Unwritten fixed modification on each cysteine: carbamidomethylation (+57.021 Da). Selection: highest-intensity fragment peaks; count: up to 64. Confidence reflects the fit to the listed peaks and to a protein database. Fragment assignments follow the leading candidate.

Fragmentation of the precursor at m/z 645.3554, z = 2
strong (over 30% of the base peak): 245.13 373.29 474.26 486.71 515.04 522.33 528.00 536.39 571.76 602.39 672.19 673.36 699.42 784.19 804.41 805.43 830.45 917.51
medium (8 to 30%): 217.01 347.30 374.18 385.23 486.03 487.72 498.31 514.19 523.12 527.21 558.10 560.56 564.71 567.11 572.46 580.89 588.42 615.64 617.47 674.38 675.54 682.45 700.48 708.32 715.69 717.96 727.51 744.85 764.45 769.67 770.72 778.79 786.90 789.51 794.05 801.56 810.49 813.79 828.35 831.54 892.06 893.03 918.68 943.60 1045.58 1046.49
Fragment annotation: 804.41 is y_7 | 373.29 is b_3 | 673.36 is y_6 | 917.51 is y_8 | 602.39 is y_5 | 245.13 is b_2 | 536.39 is b_9^2 | 474.26 is y_4 | 805.43 is y_7 isotope | 1045.58 is y_9 | 674.38 is y_6 isotope | 918.68 is y_8 isotope | 1046.49 is y_9 isotope | 374.18 is b_3 isotope
Proposed peptides:
1) (+26)-FAQLMAKRVAE | 80%

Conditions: The sample was sourced from Schizosaccharomyces pombe OY26. Sample details: strain: oy26; material: whole cell lysate; extract: in-gel digest with GluC. Protease used: Glu-C. The instrument was LTQ Orbitrap Elite, and the fragmentation method was CID. Fragments were measured at unit resolution, so match them within 0.5 m/z.